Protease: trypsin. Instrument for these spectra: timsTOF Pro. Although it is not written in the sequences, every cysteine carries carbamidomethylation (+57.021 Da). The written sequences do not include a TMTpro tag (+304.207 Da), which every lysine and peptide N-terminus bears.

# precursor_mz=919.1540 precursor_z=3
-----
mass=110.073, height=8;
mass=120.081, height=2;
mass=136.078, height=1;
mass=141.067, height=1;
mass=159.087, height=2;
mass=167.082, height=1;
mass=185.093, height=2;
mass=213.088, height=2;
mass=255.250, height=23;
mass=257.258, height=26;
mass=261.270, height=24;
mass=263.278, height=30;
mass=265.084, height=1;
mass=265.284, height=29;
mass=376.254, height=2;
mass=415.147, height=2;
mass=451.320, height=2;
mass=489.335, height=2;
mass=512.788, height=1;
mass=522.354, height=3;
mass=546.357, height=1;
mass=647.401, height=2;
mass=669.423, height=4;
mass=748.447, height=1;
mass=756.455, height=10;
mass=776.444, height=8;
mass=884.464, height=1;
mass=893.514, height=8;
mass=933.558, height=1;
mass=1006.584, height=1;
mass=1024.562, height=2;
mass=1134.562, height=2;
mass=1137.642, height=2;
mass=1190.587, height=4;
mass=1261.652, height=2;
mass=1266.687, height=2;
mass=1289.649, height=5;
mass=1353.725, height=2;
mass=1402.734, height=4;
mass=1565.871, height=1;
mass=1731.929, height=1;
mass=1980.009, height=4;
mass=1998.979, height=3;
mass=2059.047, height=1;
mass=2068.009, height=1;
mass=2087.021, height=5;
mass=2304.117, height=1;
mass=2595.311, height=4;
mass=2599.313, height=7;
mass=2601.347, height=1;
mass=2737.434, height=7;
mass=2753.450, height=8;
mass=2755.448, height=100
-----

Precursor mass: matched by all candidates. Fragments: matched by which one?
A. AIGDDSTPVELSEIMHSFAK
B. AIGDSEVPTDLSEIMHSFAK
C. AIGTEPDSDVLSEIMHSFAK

C

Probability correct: 0.99
Fragment matches: y1 451.32, y2 522.35, y3 669.42, y4 756.46, y5 893.51, y6 1024.56, y6^2 512.79, y7 1137.64, y8 1266.69, y9 1353.73, y11 1565.87, y13^2 884.46, y15 1980.01, b1 376.25, b2 489.34, b3 546.36, b4 647.40, b5 776.44, b9 1190.59, b10 1289.65, b11 1402.73, b14 1731.93, b17 2087.02, a5 748.45, a10 1261.65, prec 2755.45, int(PDSD) 415.15, imm H 110.07, imm F 120.08